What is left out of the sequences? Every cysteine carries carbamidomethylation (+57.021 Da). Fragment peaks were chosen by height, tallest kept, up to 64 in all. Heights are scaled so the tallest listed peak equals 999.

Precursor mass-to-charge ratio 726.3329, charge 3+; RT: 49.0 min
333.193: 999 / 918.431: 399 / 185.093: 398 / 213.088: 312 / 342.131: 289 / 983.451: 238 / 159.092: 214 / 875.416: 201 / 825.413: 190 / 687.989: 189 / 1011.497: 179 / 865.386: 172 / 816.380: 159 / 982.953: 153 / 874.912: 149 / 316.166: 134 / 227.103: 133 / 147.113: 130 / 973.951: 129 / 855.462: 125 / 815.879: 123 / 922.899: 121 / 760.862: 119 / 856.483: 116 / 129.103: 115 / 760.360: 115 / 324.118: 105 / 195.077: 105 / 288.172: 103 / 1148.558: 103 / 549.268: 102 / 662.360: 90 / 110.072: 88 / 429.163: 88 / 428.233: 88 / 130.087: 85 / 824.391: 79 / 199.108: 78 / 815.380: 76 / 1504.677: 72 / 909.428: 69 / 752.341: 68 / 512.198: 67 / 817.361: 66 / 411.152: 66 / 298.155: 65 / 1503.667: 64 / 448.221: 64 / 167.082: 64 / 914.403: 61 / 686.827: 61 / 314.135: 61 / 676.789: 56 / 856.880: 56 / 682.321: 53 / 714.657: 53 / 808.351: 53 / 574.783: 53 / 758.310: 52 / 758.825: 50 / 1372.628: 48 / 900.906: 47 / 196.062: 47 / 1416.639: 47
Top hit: DPESTQFSHHWYLTDWK
Estimated confidence: almost certain
Modified residues: none; Chemical formula: C101H133N25O30; Calculated monoisotopic mass: 2175.9650 Da; Share of listed intensity explained: 83%; Species: Homo sapiens
Annotated peaks:
333.193: 999 "y2" / 918.431: 399 "y14^2" / 185.093: 398 "a2" / 213.088: 312 "b2" / 342.131: 289 "b3" / 983.451: 238 "y15^2 isotope" / 159.092: 214 "Imm-W" / 875.416: 201 "y13^2 isotope" / 825.413: 190 "y6" / 687.989: 189 "y16^3" / 1011.497: 179 "y7" / 865.386: 172 "b14^2" / 816.380: 159 "y12-NH3^2 isotope" / 982.953: 153 "y15^2" / 874.912: 149 "y13^2" / 316.166: 134 "y2-NH3" / 227.103: 133 "int PE" / 147.113: 130 "y1" / 973.951: 129 "y15-H2O^2" / 855.462: 125 "?" / 815.879: 123 "y12-NH3^2" / 922.899: 121 "b15^2" / 760.862: 119 "y11^2 isotope" / 856.483: 116 "?" / 129.103: 115 "y1-H2O" / 760.360: 115 "y11^2" / 324.118: 105 "b3-H2O" / 195.077: 105 "b2-H2O" / 288.172: 103 "?" / 1148.558: 103 "y8" / 549.268: 102 "y4" / 662.360: 90 "?" / 110.072: 88 "Imm-H" / 429.163: 88 "b4" / 428.233: 88 "?" / 130.087: 85 "y1-NH3" / 824.391: 79 "y12^2" / 199.108: 78 "int PE-CO" / 815.380: 76 "y12-H2O^2" / 1504.677: 72 "?" / 909.428: 69 "y14-H2O^2" / 752.341: 68 "?" / 512.198: 67 "b5-H2O" / 817.361: 66 "?" / 411.152: 66 "b4-H2O" / 298.155: 65 "?" / 1503.667: 64 "?" / 448.221: 64 "y3" / 167.082: 64 "?" / 914.403: 61 "?" / 686.827: 61 "y10^2" / 314.135: 61 "a3" / 676.789: 56 "b11^2" / 856.880: 56 "b14-NH3^2" / 682.321: 53 "?" / 714.657: 53 "?" / 808.351: 53 "?" / 574.783: 53 "y8^2" / 758.310: 52 "?" / 758.825: 50 "?" / 1372.628: 48 "?" / 900.906: 47 "?" / 196.062: 47 "?" / 1416.639: 47 "?"

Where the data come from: The sample material stems from Homo sapiens. Cleaved with trypsin. MS/MS fragmentation: HCD.